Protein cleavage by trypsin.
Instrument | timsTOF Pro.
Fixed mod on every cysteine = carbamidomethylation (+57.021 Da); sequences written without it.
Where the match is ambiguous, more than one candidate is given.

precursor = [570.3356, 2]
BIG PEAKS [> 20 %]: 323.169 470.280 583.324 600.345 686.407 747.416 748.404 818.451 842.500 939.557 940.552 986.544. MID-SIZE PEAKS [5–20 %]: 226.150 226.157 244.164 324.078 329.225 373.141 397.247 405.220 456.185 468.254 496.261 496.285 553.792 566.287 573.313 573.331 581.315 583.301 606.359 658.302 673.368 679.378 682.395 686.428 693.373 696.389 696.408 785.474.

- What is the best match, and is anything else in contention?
  SIPGVIESLPK
Certainty: 0.99

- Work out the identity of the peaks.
  226.157 y2-18; 244.164 y2; 470.280 y9^2; 573.331 y5; 686.407 y6; 696.389 b7; 785.474 y7; 842.500 y8; 939.557 y9

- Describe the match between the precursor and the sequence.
  The theoretical value, m/z 570.3372, yields a relative error of -2.7 ppm.